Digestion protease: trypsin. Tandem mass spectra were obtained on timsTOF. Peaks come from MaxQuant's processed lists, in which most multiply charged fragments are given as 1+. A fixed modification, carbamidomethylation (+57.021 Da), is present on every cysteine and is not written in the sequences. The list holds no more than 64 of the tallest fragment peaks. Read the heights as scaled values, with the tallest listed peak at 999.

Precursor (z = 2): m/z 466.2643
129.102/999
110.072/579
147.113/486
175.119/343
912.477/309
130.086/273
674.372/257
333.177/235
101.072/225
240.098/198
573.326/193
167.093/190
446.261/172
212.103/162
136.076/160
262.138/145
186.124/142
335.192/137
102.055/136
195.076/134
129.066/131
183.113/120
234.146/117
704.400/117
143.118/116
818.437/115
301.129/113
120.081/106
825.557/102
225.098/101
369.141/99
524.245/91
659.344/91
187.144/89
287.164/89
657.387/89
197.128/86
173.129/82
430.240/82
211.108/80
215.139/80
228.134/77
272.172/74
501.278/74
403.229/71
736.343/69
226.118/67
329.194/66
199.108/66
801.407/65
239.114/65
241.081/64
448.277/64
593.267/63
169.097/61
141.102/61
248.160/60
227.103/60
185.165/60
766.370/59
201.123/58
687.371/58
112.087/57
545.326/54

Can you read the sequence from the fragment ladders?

The neutral mass calculated from the precursor m/z 466.2643 and charge 2+ is 930.514 Da.

y series, read from the C-terminus, beginning at water plus a proton (19.018):
y1 147.113: +128.095 = K
y2 234.146: +87.033 = S
y3 335.192: +101.046 = T
y4 448.277: +113.085 = L/I
y6 704.400: +256.123 = possibly Q + Q
y7 818.437: +114.037 = N
Delta (MH+ - last y): 113.08 = L/I

What the steps support is LN<gap 256.123>LTSK; they leave the rest open. Each L may be isoleucine.

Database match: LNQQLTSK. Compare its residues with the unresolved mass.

The gap of 256.123 is QQ, calculated 256.117.
The peptide's calculated mass is 930.513 Da.

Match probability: 99%
Marked peaks: 101.072: immonium Q; 129.102: y1-H2O; 130.086: y1-NH3; 147.113: y1; 211.108: b2-NH3; 228.134: b2; 234.146: y2; 335.192: y3; 448.277: y4; 687.371: y6-NH3; 704.400: y6; 801.407: y7-NH3; 818.437: y7